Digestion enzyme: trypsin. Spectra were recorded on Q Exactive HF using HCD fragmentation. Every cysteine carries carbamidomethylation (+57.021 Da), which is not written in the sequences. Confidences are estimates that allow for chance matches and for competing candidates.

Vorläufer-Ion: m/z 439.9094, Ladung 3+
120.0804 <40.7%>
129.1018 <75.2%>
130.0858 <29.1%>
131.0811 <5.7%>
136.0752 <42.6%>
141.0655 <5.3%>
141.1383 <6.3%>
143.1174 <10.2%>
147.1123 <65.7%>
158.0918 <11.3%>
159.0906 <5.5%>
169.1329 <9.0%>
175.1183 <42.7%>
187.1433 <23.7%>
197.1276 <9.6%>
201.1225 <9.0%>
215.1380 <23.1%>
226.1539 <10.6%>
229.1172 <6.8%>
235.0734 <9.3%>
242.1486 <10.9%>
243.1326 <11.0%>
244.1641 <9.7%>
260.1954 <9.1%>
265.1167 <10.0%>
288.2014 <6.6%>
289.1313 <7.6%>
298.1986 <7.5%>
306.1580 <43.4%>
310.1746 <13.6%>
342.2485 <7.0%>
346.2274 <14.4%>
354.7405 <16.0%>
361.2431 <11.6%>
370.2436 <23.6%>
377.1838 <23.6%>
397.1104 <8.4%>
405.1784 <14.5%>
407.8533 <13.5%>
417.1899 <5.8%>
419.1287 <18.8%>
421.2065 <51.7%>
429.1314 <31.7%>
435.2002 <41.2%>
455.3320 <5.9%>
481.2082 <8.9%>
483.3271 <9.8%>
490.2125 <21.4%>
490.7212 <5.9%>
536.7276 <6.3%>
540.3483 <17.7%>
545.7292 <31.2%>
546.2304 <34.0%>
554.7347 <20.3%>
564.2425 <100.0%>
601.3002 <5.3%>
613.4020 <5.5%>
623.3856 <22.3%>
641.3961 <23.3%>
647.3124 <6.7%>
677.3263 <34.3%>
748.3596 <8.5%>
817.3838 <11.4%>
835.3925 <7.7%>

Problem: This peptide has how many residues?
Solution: 12 residues.

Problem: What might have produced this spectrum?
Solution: KAGLLGTLEEMR
How sure: confident
Runners-up: n/a

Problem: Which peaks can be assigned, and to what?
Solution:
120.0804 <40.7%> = b(3)-H2O++
129.1018 <75.2%> = unassigned
130.0858 <29.1%> = unassigned
131.0811 <5.7%> = unassigned
136.0752 <42.6%> = unassigned
141.0655 <5.3%> = unassigned
141.1383 <6.3%> = unassigned
143.1174 <10.2%> = unassigned
147.1123 <65.7%> = unassigned
158.0918 <11.3%> = y(1)-NH3
159.0906 <5.5%> = unassigned
169.1329 <9.0%> = unassigned
175.1183 <42.7%> = y(1)
187.1433 <23.7%> = unassigned
197.1276 <9.6%> = unassigned
201.1225 <9.0%> = unassigned
215.1380 <23.1%> = unassigned
226.1539 <10.6%> = unassigned
229.1172 <6.8%> = unassigned
235.0734 <9.3%> = unassigned
242.1486 <10.9%> = internal AGL
243.1326 <11.0%> = unassigned
244.1641 <9.7%> = unassigned
260.1954 <9.1%> = unassigned
265.1167 <10.0%> = unassigned
288.2014 <6.6%> = unassigned
289.1313 <7.6%> = y(2)-NH3
298.1986 <7.5%> = unassigned
306.1580 <43.4%> = y(2)
310.1746 <13.6%> = unassigned
342.2485 <7.0%> = a(4)
346.2274 <14.4%> = unassigned
354.7405 <16.0%> = unassigned
361.2431 <11.6%> = unassigned
370.2436 <23.6%> = b(4)
377.1838 <23.6%> = unassigned
397.1104 <8.4%> = unassigned
405.1784 <14.5%> = unassigned
407.8533 <13.5%> = unassigned
417.1899 <5.8%> = y(3)-H2O
419.1287 <18.8%> = unassigned
421.2065 <51.7%> = unassigned
429.1314 <31.7%> = unassigned
435.2002 <41.2%> = y(3)
455.3320 <5.9%> = a(5)
481.2082 <8.9%> = unassigned
483.3271 <9.8%> = b(5)
490.2125 <21.4%> = unassigned
490.7212 <5.9%> = unassigned
536.7276 <6.3%> = unassigned
540.3483 <17.7%> = b(6)
545.7292 <31.2%> = unassigned
546.2304 <34.0%> = y(4)-H2O
554.7347 <20.3%> = unassigned
564.2425 <100.0%> = y(4)
601.3002 <5.3%> = unassigned
613.4020 <5.5%> = a(7)
623.3856 <22.3%> = b(7)-H2O
641.3961 <23.3%> = b(7)
647.3124 <6.7%> = unassigned
677.3263 <34.3%> = y(5)
748.3596 <8.5%> = unassigned
817.3838 <11.4%> = y(7)-H2O
835.3925 <7.7%> = y(7)

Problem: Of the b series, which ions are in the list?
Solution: b4, b5, b6 and b7.

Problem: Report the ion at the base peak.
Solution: The peak at m/z 564.2425 is the ion y(4), which here means the last 4 residues (EEMR), charge 1+.

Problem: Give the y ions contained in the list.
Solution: y1, y2, y3, y4, y5 and y7.

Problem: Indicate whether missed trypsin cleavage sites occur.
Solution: 1 (after K1).